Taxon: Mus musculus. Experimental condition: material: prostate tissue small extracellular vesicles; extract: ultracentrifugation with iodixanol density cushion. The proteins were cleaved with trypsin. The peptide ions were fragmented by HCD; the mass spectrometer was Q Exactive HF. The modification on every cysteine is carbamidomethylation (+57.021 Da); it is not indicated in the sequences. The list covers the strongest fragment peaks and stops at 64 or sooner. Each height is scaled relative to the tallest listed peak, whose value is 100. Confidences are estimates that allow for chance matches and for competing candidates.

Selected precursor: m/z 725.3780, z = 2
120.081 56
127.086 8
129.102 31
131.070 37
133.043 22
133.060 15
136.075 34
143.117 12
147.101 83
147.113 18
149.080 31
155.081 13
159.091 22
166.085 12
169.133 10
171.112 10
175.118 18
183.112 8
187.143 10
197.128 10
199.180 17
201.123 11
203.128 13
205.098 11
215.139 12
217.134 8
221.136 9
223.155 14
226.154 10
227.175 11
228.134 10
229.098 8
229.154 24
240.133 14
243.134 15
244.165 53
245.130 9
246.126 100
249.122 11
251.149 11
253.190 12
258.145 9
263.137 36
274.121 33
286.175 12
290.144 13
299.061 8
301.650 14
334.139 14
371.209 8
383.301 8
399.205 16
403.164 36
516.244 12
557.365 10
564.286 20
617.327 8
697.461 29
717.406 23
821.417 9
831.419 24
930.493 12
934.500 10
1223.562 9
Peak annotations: none
Hits: unassigned
Observed mass: 1448.741 Da